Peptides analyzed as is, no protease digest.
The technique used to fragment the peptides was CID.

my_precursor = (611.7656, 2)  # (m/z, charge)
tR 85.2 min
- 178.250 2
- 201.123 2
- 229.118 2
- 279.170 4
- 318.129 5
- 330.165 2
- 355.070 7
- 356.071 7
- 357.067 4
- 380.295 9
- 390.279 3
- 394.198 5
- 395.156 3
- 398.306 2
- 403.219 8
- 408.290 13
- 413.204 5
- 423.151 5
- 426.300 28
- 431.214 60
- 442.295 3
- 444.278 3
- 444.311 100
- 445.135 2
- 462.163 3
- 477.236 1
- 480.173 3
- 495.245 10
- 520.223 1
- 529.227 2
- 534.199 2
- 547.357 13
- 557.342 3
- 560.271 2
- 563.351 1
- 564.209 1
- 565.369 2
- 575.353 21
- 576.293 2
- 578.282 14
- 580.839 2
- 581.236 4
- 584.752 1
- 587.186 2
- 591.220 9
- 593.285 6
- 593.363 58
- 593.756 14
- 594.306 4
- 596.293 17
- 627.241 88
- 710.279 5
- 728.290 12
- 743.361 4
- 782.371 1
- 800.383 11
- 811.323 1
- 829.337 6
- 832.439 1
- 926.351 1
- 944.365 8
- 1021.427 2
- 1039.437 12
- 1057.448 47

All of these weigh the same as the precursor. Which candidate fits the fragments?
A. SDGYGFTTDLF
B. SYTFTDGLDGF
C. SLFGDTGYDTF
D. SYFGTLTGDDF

Final answer: A, SDGYGFTTDLF.

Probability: 0.99
Fragment assignments: 279.170 is y2, 318.129 is int TTD, 330.165 is int TDL, 394.198 is y3, 395.156 is a4, 423.151 is b4, 431.214 is int TTDL, 462.163 is b5-H2O, 477.236 is y4-H2O, 480.173 is b5, 495.245 is y4, 578.282 is y5-H2O, 596.293 is y5, 627.241 is b6, 710.279 is b7-H2O, 728.290 is b7, 743.361 is y6, 782.371 is y7-H2O, 800.383 is y7, 811.323 is b8-H2O, 829.337 is b8, 926.351 is b9-H2O, 944.365 is b9, 1039.437 is b10-H2O, 1057.448 is b10